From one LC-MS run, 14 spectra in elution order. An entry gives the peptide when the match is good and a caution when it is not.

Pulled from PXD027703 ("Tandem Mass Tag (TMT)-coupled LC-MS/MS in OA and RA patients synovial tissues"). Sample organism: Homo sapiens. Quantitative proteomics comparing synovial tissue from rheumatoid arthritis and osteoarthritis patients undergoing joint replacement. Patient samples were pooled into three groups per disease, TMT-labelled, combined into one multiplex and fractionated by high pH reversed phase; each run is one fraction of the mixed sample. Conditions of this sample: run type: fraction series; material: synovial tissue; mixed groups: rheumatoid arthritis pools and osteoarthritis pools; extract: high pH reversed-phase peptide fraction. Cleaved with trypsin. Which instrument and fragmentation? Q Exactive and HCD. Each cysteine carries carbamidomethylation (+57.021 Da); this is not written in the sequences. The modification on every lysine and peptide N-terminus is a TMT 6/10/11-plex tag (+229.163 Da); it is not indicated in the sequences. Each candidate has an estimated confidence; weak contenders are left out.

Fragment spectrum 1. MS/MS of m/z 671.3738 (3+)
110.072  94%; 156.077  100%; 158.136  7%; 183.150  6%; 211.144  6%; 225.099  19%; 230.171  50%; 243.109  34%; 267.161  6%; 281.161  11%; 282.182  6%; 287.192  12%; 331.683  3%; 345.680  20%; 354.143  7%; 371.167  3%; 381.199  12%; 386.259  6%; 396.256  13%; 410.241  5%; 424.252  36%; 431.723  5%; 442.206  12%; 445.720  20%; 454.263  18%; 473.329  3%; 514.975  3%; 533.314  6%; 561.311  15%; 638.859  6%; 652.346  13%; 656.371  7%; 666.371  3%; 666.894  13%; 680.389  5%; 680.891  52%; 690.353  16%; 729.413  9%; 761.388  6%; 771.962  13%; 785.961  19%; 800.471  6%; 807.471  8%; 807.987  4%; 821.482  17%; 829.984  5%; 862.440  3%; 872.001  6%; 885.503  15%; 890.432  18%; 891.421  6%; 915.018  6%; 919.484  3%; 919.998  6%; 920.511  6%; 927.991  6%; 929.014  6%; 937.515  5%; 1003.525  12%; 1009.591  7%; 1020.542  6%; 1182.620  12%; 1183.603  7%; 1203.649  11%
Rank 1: GHHEAEIKPLAQSH
Match confidence: possible, 55%
Other contenders: GHHEAELKPLAQSH (possible, 40%)
Ions assigned, taking the likeliest candidate: 156.077 is y1; 243.109 is y2; 371.167 is y3; 442.206 is y4; 652.346 is y6; 1009.591 is y7; 287.192 is b1; 424.252 is b2; 561.311 is b3; 281.161 is b3^2; 690.353 is b4; 345.680 is b4^2; 761.388 is b5; 381.199 is b5^2; 890.432 is b6; 445.720 is b6^2; 1003.525 is b7; 680.891 is b8^2; 729.413 is b9^2; 785.961 is b10^2; 821.482 is b11^2; 885.503 is b12^2; 929.014 is b13^2; 225.099 is y2-18; 354.143 is y3-17; 920.511 is b13-17^2; 396.256 is a2; 533.314 is a3; 862.440 is a6; 183.150 is int. PL-28; 211.144 is int. PL; 282.182 is int. PLA; 410.241 is int. PLAQ; 110.072 is imm. H; 230.171 is tag ion

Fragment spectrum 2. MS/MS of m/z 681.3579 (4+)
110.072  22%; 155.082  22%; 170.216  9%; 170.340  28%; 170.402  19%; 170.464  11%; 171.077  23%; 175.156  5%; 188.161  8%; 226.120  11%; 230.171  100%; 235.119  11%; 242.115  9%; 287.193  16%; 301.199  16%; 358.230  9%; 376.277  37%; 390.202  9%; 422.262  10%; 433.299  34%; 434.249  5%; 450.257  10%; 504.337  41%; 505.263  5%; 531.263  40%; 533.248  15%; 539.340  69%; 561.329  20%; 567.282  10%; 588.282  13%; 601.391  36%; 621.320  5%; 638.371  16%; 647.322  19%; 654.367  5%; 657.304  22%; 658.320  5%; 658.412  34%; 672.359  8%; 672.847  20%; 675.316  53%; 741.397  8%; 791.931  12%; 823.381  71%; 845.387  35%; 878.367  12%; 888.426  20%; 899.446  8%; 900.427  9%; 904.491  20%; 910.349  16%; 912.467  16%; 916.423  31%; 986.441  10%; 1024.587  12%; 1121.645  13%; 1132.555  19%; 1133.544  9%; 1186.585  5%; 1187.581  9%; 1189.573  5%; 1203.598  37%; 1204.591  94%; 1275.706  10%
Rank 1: GENGSPGAP[Oxidation]GAP[Oxidation]GHPGPP[Oxidation]GPVGPAGK
Match confidence: unlikely, 20%
Other contenders: GENGSP[Oxidation]GAPGAP[Oxidation]GHPGPP[Oxidation]GPVGPAGK (unlikely, 10%)
Ions assigned, taking the likeliest candidate: 376.277 is y1; 433.299 is y2; 504.337 is y3; 601.391 is y4; 301.199 is y4^2; 658.412 is y5; 1024.587 is y9; 1121.645 is y10; 561.329 is y10^2; 638.371 is y12^2; 791.931 is y15^2; 287.193 is b1; 899.446 is b8; 657.304 is b5-17; 226.120 is int. PGA; 242.115 is int. GSP; 110.072 is imm. H; 230.171 is tag ion

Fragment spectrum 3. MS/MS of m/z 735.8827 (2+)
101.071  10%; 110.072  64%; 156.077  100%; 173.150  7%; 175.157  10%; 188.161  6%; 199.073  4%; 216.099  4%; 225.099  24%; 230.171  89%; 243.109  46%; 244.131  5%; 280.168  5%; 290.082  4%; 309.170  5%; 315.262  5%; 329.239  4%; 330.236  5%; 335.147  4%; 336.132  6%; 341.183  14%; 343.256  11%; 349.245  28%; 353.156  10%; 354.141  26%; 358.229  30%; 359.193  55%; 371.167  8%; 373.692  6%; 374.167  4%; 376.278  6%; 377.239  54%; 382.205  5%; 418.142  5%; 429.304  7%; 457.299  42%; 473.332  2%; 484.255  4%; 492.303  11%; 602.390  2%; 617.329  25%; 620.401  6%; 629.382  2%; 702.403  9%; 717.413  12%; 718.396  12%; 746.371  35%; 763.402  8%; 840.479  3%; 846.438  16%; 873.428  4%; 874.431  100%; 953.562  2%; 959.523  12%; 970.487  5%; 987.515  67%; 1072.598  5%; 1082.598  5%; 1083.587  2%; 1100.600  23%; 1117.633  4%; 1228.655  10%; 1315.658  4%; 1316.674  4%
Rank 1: QVCEQLIQSH
Match confidence: confident, 99%
Mass error: +0.6 ppm; Intensity explained: 70%; Termini: one end was not made by the enzyme
Ions assigned: 156.077 is y1; 243.109 is y2; 371.167 is y3; 484.255 is y4; 358.229 is b1; 457.299 is b2; 617.329 is b3; 746.371 is b4; 874.431 is b5; 987.515 is b6; 1100.600 is b7; 1228.655 is b8; 225.099 is y2-18; 353.156 is y3-18; 354.141 is y3-17; 970.487 is b6-17; 1082.598 is b7-18; 330.236 is a1; 429.304 is a2; 846.438 is a5; 959.523 is a6; 1072.598 is a7; 216.099 is int. QS; 290.082 is int. CE; 418.142 is int. CEQ; 101.071 is imm. Q; 110.072 is imm. H; 230.171 is tag ion

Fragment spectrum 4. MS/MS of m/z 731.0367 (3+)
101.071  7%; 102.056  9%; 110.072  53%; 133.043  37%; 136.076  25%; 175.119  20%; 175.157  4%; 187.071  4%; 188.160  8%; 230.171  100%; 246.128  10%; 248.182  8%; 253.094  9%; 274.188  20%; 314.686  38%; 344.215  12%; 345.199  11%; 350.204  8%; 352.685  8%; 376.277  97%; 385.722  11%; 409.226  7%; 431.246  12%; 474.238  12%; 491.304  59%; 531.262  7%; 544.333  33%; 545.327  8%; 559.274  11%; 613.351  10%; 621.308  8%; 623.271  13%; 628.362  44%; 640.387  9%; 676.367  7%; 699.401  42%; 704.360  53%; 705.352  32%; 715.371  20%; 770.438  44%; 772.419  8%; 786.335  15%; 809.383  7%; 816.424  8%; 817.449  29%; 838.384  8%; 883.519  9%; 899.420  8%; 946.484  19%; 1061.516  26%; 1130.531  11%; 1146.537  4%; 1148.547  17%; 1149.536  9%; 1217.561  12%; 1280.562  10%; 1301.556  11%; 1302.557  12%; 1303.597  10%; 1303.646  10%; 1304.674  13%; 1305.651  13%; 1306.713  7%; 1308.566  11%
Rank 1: NSLCIEN[Deamidated]SCIAAHDK
Match confidence: confident, 99%
Mass error: +3.1 ppm; Intensity explained: 65%
Ions assigned: 376.277 is y1; 491.304 is y2; 628.362 is y3; 314.686 is y3^2; 699.401 is y4; 350.204 is y4^2; 770.438 is y5; 385.722 is y5^2; 883.519 is y6; 344.215 is b1; 431.246 is b2; 544.333 is b3; 704.360 is b4; 817.449 is b5; 946.484 is b6; 1061.516 is b7; 1148.547 is b8; 1130.531 is b8-18; 676.367 is a4; 253.094 is int. HD; 474.238 is int. SLCI; 102.056 is imm. E; 110.072 is imm. H; 133.043 is imm. C(cam); 230.171 is tag ion

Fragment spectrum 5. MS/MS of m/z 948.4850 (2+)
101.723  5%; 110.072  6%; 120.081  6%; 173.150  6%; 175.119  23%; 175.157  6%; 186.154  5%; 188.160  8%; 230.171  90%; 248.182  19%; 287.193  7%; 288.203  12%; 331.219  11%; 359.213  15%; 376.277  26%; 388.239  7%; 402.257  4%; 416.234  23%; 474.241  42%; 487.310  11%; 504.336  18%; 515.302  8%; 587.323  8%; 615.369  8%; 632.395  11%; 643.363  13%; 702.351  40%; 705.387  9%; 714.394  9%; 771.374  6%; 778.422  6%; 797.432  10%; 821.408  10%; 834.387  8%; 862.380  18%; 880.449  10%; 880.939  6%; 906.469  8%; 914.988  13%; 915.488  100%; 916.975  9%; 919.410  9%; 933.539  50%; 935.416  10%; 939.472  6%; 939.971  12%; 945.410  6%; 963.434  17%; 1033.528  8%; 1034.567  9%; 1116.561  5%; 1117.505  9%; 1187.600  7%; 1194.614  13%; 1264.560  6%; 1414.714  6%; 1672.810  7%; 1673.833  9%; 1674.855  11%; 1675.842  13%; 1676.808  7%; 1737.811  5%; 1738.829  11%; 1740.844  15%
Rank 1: EDLDCTPGFQQK
Match confidence: confident, 99%
Mass error: +2.8 ppm; Intensity explained: 47%; Termini: one end was not made by the enzyme
Ions assigned: 376.277 is y1; 504.336 is y2; 632.395 is y3; 933.539 is y6; 1194.614 is y8; 359.213 is b1; 474.241 is b2; 587.323 is b3; 702.351 is b4; 862.380 is b5; 963.434 is b6; 1117.505 is b8; 1264.560 is b9; 487.310 is y2-17; 615.369 is y3-17; 945.410 is b6-18; 331.219 is a1; 834.387 is a5; 939.472 is precursor-18^2; 939.971 is precursor-17^2; 120.081 is imm. F; 230.171 is tag ion

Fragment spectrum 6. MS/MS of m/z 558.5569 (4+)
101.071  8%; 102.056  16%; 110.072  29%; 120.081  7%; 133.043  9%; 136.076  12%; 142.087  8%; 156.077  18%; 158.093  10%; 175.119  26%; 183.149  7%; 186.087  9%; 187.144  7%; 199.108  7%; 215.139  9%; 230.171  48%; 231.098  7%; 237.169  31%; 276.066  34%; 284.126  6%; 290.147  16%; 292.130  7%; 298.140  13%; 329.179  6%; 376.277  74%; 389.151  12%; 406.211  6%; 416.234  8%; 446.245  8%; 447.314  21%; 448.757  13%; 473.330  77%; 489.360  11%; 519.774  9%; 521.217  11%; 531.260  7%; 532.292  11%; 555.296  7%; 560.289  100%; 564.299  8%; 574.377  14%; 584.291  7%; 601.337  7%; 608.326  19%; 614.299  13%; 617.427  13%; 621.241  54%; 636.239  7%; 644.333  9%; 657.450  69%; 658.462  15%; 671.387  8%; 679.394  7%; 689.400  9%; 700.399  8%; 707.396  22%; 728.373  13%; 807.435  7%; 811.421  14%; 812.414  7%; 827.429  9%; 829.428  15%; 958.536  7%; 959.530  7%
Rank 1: ESNPATINAATELDTPK with an M+1 precursor
Match confidence: confident, 99%
Intensity explained: 39%
Ions assigned: 376.277 is y1; 473.330 is y2; 237.169 is y2^2; 574.377 is y3; 689.400 is y4; 446.245 is b2; 560.289 is b3; 728.373 is b5; 829.428 is b6; 811.421 is b6-18; 532.292 is a3; 102.056 is imm. E; 230.171 is tag ion

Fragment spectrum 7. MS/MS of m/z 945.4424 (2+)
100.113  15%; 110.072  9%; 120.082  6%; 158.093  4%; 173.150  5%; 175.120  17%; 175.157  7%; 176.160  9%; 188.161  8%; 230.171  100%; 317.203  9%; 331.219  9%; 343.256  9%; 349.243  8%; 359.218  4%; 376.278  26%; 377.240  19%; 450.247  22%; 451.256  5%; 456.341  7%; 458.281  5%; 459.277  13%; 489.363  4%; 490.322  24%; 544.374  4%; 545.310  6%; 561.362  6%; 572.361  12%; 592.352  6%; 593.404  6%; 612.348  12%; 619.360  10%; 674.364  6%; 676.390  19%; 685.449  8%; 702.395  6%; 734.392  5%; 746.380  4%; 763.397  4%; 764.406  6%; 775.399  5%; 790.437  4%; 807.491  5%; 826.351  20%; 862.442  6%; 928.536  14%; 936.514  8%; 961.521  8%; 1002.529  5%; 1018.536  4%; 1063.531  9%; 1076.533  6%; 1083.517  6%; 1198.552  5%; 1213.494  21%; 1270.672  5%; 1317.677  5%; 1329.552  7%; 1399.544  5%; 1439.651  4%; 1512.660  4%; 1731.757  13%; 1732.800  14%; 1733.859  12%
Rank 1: FLADGGSADTCDQFR with an M+1 precursor
Match confidence: confident, 99%
Intensity explained: 43%
Ions assigned: 175.120 is y1; 450.247 is y3; 826.351 is y6; 1213.494 is y11; 377.240 is b1; 490.322 is b2; 561.362 is b3; 676.390 is b4; 790.437 is b6; 1063.531 is b9; 1439.651 is b12; 158.093 is y1-17; 349.243 is a1; 120.082 is imm. F; 230.171 is tag ion

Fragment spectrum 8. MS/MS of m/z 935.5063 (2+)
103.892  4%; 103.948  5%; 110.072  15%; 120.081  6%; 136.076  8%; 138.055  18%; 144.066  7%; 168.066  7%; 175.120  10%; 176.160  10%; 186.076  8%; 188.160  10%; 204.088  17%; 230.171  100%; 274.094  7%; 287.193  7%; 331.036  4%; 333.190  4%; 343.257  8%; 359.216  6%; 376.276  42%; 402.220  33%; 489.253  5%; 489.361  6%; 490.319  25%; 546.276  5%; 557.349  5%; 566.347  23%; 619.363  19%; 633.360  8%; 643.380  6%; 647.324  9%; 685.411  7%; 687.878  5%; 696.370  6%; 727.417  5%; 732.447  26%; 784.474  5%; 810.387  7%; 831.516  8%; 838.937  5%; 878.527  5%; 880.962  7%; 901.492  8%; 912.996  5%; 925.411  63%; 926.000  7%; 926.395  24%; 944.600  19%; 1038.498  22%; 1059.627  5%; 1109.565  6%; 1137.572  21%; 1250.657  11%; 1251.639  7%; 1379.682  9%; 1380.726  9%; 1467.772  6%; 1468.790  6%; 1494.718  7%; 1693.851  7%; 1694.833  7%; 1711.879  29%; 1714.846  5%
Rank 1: GDSGTYDLVLENK with an M+1 precursor
Match confidence: confident, 99%
Intensity explained: 56%
Ions assigned: 376.276 is y1; 490.319 is y2; 619.363 is y3; 732.447 is y4; 831.516 is y5; 944.600 is y6; 1059.627 is y7; 287.193 is b1; 402.220 is b2; 489.253 is b3; 546.276 is b4; 647.324 is b5; 810.387 is b6; 925.411 is b7; 1038.498 is b8; 1137.572 is b9; 1250.657 is b10; 1379.682 is b11; 1109.565 is a9; 926.000 is precursor-18^2; 136.076 is imm. Y; 230.171 is tag ion

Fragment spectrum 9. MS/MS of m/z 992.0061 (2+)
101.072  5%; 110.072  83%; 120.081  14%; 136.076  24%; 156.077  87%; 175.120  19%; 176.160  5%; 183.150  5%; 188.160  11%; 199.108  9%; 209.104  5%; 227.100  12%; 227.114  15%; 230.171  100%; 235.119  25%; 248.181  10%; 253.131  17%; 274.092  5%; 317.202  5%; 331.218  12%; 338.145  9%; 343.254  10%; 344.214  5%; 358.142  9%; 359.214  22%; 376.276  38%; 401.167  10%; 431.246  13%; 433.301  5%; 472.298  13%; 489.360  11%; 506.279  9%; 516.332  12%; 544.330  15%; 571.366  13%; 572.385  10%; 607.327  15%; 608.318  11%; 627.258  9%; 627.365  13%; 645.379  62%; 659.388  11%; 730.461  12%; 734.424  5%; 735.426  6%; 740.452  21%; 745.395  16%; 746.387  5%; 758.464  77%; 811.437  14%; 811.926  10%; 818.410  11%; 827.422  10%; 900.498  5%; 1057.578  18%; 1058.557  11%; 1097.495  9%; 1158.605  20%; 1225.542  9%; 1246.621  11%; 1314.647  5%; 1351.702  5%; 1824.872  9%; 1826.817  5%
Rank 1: SNITIPSDTPEMLQAH
Match confidence: confident, 99%
Mass error: -0.3 ppm; Intensity explained: 52%; Termini: one end was not made by the enzyme
Ions assigned: 156.077 is y1; 227.114 is y2; 317.202 is b1; 431.246 is b2; 544.330 is b3; 645.379 is b4; 758.464 is b5; 1057.578 is b8; 209.104 is y2-18; 338.145 is y3-17; 627.365 is b4-18; 740.452 is b5-18; 516.332 is a3; 199.108 is int. TP; 358.142 is int. PEM; 401.167 is int. PSDT; 101.072 is imm. Q; 110.072 is imm. H; 230.171 is tag ion

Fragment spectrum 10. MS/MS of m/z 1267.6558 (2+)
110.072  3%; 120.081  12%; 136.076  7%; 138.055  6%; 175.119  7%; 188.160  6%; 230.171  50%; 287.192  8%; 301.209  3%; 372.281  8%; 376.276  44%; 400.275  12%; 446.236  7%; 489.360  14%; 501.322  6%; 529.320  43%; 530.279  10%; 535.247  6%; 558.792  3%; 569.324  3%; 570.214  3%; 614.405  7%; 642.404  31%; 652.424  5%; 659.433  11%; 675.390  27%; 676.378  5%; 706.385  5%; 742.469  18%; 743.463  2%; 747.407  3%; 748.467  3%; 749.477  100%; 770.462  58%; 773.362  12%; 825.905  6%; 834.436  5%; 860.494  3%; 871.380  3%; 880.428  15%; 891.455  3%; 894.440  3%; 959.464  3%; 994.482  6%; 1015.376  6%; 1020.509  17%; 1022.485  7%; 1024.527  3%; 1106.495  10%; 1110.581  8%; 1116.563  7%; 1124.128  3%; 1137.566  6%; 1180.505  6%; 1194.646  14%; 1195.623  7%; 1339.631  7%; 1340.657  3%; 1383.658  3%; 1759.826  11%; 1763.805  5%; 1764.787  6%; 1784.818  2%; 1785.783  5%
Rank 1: GLELQPQDNN[Deamidated]GLCDPYIK with an M+1 precursor
Match confidence: probable, 85%
Intensity explained: 60%
Ions assigned: 376.276 is y1; 489.360 is y2; 652.424 is y3; 749.477 is y4; 1024.527 is y6; 1194.646 is y8; 287.192 is b1; 400.275 is b2; 529.320 is b3; 642.404 is b4; 770.462 is b5; 1784.818 is b14; 994.482 is y15-17^2; 372.281 is a2; 501.322 is a3; 614.405 is a4; 742.469 is a5; 570.214 is int. PQDNN[Deamidated]; 136.076 is imm. Y; 230.171 is tag ion

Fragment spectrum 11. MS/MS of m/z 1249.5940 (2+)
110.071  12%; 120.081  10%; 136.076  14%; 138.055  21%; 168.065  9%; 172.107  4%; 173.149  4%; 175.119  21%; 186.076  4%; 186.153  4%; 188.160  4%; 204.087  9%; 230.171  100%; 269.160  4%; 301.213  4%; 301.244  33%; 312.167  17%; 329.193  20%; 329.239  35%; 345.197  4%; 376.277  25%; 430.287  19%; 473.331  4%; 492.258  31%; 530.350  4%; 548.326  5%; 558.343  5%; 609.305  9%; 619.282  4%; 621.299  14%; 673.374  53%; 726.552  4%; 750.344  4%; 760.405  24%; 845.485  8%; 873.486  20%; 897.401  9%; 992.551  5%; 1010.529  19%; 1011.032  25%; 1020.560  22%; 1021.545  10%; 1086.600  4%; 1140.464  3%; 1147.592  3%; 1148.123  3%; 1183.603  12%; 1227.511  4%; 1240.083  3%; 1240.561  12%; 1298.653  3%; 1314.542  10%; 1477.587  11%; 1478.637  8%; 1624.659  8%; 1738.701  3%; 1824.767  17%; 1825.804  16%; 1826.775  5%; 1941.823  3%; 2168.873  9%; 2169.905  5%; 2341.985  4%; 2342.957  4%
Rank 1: VTQDSLFYSSNEFEEYPGR with an M+1 precursor
Match confidence: confident, 98%
Intensity explained: 62%
Ions assigned: 175.119 is y1; 329.193 is y3; 492.258 is y4; 621.299 is y5; 750.344 is y6; 897.401 is y7; 1227.511 is y10; 1314.542 is y11; 329.239 is b1; 430.287 is b2; 558.343 is b3; 673.374 is b4; 760.405 is b5; 873.486 is b6; 1020.560 is b7; 1183.603 is b8; 312.167 is y3-17; 301.244 is a1; 530.350 is a3; 1240.083 is precursor-18^2; 1240.561 is precursor-17^2; 120.081 is imm. F; 136.076 is imm. Y; 230.171 is tag ion

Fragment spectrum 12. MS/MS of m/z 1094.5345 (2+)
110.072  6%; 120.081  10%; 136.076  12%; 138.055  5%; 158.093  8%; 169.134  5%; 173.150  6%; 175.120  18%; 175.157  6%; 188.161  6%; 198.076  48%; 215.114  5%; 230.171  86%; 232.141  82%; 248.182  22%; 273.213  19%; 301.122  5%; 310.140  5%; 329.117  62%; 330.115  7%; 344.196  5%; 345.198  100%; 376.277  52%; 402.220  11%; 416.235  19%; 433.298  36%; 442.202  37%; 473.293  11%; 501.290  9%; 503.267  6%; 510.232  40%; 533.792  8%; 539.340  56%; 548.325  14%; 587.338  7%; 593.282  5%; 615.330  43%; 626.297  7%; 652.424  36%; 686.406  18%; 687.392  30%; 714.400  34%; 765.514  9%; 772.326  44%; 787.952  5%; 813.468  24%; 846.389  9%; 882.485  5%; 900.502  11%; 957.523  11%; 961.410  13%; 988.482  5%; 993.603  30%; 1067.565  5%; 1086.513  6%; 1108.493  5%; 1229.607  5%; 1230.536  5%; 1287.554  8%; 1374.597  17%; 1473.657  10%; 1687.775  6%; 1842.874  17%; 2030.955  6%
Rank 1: N[Deamidated]GVNVVSGPVFDFDYDGR with an M+1 precursor
Match confidence: probable, 90%
Intensity explained: 51%
Ions assigned: 175.120 is y1; 232.141 is y2; 510.232 is y4; 772.326 is y6; 1230.536 is y10; 1374.597 is y12; 1473.657 is y13; 1842.874 is y17; 345.198 is b1; 402.220 is b2; 501.290 is b3; 615.330 is b4; 714.400 is b5; 813.468 is b6; 900.502 is b7; 957.523 is b8; 158.093 is y1-17; 215.114 is y2-17; 882.485 is b7-18; 473.293 is a3; 587.338 is a4; 686.406 is a5; 344.196 is int. PVF; 120.081 is imm. F; 136.076 is imm. Y; 230.171 is tag ion

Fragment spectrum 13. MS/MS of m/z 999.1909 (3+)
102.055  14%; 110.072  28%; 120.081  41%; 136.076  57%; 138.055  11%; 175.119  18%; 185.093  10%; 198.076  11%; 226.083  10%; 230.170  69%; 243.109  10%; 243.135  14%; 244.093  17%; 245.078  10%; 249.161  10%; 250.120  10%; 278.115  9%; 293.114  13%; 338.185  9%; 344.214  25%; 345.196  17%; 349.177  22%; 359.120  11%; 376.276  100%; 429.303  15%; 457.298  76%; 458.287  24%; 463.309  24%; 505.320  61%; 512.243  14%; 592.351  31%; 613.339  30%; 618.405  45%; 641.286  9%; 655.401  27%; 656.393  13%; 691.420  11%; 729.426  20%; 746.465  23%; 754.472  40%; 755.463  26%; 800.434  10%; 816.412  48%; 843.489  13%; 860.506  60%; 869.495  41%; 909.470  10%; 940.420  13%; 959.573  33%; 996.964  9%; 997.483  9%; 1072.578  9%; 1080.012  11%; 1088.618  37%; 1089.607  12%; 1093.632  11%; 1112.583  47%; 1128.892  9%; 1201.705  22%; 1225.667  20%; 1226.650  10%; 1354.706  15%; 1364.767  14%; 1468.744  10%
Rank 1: NIPTVN[Deamidated]ENLENYYLEVNQLEK
Match confidence: probable, 95%
Mass error: -2.8 ppm; Intensity explained: 65%
Ions assigned: 376.276 is y1; 505.320 is y2; 618.405 is y3; 746.465 is y4; 860.506 is y5; 959.573 is y6; 1088.618 is y7; 1201.705 is y8; 1364.767 is y9; 344.214 is b1; 457.298 is b2; 655.401 is b4; 754.472 is b5; 869.495 is b6; 1112.583 is b8; 1225.667 is b9; 1354.706 is b10; 1468.744 is b11; 592.351 is y8-18^2; 429.303 is a2; 226.083 is int. EN-18; 243.109 is int. NQ; 243.135 is int. LE; 244.093 is int. EN; 245.078 is int. N[Deamidated]E; 250.120 is int. NY-28; 278.115 is int. NY; 359.120 is int. N[Deamidated]EN; 102.055 is imm. E; 136.076 is imm. Y; 230.170 is tag ion

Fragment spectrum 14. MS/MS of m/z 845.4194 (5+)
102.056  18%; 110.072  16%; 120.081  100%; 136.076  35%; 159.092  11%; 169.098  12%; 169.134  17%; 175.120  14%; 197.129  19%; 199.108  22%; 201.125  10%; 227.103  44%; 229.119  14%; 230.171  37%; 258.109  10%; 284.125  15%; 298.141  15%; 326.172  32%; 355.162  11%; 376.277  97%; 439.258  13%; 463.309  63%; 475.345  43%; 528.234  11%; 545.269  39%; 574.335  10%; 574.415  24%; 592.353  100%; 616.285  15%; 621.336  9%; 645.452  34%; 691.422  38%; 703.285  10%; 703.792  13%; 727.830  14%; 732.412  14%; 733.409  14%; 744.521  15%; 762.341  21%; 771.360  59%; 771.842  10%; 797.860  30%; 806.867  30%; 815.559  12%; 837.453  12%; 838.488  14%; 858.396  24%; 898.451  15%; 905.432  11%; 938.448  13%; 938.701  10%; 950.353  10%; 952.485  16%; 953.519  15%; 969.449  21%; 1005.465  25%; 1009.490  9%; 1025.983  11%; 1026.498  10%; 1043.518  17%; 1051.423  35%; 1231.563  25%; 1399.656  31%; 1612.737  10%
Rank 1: LHDNQN[Deamidated]GWSGDSAPVELILSDETLPAPEFSPEPESGR with an M+2 precursor
Match confidence: probable, 85%
Intensity explained: 42%
Ions assigned: 175.120 is y1; 545.269 is y5; 771.360 is y7; 858.396 is y8; 1005.465 is y9; 1231.563 is y11; 616.285 is y11^2; 1399.656 is y13; 837.453 is b5; 1009.490 is b7; 727.830 is b11^2; 1612.737 is b13; 806.867 is b13^2; 969.449 is b16^2; 1025.983 is b17^2; 762.341 is b12-18^2; 797.860 is b13-18^2; 298.141 is int. APE; 326.172 is int. PVE; 439.258 is int. PVEL; 102.056 is imm. E; 110.072 is imm. H; 120.081 is imm. F; 159.092 is imm. W; 230.171 is tag ion